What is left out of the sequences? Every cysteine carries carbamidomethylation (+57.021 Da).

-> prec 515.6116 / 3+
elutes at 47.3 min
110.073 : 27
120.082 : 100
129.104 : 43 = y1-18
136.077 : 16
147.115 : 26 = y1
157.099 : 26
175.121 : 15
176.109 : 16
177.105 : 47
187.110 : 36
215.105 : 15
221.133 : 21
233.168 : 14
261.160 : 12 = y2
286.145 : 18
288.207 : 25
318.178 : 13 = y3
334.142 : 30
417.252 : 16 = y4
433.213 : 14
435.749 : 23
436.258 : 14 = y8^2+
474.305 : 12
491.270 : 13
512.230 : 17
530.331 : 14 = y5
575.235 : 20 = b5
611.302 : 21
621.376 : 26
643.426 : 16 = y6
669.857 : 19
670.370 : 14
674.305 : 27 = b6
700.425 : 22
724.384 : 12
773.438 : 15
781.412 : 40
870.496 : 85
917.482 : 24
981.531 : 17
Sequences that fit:
* KDTDDVPMILVGNK, confident
Modifications: none
Precursor mass error: +13.8 ppm
Explained intensity: 20%
Backbone bonds with an ion: 8 of 13
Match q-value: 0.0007
Specificity: one end was not made by the enzyme

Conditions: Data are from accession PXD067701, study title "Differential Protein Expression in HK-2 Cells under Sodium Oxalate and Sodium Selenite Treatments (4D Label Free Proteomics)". The biological source of the sample is Homo sapiens. Proteins were subjected to digestion with trypsin. Tandem mass spectra were obtained on Q Exactive by means of HCD fragmentation.